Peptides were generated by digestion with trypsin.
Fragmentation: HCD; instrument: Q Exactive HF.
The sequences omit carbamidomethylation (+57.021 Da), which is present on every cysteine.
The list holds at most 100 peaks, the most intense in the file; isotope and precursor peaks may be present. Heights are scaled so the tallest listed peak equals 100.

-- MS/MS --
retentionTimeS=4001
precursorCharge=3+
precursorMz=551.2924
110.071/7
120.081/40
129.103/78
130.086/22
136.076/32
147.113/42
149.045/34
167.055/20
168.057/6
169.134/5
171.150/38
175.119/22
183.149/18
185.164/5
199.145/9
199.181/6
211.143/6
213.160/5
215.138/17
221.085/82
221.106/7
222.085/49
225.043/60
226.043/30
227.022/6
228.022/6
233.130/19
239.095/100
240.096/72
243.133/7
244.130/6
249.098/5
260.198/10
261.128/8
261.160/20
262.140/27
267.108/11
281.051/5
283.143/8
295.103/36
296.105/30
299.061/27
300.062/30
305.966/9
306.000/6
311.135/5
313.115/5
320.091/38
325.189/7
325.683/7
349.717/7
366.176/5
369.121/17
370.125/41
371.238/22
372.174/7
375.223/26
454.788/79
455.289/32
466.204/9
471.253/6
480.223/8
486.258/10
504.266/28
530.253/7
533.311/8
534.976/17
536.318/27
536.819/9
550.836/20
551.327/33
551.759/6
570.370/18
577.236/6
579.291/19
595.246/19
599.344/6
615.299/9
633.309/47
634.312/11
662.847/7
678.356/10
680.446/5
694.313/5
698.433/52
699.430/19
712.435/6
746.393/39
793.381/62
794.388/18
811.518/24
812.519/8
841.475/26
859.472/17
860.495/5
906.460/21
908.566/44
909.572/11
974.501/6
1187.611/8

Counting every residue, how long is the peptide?
14 residues in total.

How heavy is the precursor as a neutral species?
The neutral mass is 1650.855 Da, from (m/z − 1.00728) × 3.

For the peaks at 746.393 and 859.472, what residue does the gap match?
The difference is 113.079, which corresponds to leucine or isoleucine (L/I), residue mass 113.084.

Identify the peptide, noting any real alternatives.
VVEHNVDLLEELDK [strong]

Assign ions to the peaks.
ion	m/z
immonium H	110.07
y1-H2O	129.10
y1-NH3	130.09
y1	147.11
a2	171.15
b2	199.15
b4²⁺	233.13
y2-H2O	244.13
y2	262.14
internal VEH	366.18
internal LEE	372.17
y3	375.22
internal HNVD	466.20
internal VEHN	480.22
y4-H2O	486.26
y4	504.27
b5	579.29
y5-H2O	615.30
y5	633.31
y5+i	634.31
y11²⁺	662.85
b6	678.36
y6	746.39
b7	793.38
b7+i	794.39
y7-H2O	841.48
y7	859.47
b8	906.46
y8	974.50
y10	1187.61